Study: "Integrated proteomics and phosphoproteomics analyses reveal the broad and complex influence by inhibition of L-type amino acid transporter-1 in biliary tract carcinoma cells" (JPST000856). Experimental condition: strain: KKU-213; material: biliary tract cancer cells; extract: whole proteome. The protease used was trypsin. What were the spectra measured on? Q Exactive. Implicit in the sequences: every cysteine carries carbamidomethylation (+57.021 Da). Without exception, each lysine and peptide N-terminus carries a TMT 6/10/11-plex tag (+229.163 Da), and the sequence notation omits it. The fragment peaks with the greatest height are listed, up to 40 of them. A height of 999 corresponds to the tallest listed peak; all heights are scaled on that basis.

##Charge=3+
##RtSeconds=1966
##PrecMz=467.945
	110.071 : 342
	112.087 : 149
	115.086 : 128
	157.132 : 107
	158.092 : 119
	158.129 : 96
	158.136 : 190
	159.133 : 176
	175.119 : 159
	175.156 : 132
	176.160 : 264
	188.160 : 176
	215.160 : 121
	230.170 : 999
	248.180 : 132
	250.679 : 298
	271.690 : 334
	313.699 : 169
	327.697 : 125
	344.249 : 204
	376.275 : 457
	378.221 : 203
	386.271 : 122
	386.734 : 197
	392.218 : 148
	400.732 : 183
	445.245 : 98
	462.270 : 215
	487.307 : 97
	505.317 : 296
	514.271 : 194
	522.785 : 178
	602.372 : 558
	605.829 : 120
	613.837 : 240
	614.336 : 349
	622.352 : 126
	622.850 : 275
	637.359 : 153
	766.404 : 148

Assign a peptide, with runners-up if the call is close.
RREEPEK
Confidence: 0.99

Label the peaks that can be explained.
whole tag 230.170
y3 602.372
y1 376.275
b2(2+) 271.690
y2 505.317
prec-NH3(3+) 462.270
b4(2+) 400.732
imm. R-NH3 112.087
b4-NH3(2+) 392.218
b3-NH3(2+) 327.697
b1 386.271
y2-H2O 487.307

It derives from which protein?
La-related protein 1 (LARP1, Q6PKG0), residues 476 to 482.

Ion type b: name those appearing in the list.
b1, b2 and b4.

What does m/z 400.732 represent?
The ion b4(2+) gives the peak at m/z 400.732; it corresponds to the first 4 residues (RREE), charge 2+.

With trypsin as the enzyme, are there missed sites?
2, C-terminal to R1 and R2.